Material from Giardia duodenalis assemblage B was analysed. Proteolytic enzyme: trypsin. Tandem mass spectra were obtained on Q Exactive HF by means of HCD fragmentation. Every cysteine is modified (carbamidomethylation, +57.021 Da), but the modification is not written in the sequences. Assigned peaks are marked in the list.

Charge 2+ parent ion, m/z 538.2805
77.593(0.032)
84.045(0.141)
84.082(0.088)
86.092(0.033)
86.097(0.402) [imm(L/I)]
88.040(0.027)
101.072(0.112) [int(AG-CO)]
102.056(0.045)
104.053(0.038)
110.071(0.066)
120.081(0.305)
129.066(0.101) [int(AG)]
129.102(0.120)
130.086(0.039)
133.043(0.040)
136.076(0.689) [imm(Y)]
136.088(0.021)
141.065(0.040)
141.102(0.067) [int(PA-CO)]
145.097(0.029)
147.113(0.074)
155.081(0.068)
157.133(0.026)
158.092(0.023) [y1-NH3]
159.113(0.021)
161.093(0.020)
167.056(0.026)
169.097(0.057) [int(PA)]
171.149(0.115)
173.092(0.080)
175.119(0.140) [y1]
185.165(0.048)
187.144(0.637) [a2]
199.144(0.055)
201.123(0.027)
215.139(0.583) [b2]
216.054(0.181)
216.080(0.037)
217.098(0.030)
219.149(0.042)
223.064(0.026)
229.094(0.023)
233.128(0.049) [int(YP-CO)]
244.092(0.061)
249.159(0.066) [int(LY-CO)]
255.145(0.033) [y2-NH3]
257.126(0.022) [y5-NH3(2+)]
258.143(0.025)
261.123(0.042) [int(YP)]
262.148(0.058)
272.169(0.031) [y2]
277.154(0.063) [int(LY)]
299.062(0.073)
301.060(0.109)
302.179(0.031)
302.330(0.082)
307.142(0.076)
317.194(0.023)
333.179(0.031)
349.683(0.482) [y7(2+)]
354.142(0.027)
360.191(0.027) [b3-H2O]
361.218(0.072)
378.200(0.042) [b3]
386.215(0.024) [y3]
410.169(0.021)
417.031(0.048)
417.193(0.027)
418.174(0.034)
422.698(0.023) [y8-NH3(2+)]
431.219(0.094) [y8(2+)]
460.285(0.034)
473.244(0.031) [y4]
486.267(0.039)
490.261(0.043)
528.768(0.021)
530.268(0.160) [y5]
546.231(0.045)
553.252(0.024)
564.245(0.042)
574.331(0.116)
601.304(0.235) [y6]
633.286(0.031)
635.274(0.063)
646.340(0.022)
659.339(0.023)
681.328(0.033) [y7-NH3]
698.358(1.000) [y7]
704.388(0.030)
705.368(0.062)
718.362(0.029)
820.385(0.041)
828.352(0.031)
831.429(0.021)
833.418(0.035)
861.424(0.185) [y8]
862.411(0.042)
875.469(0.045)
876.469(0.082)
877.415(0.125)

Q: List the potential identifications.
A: TLYPAGSNPR
Confidence: 0.99

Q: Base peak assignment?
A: At m/z 698.358 the ion is y7, which denotes the last 7 residues (PAGSNPR), charge 1+.

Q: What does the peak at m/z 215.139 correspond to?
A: Assignment for m/z 215.139: b2, i.e. the first 2 residues (TL), charge 1+.

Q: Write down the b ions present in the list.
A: b2 and b3.

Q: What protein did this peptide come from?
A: 40S ribosomal protein S7 (QR46_3263, A0A132NRT3), residues 155 to 164.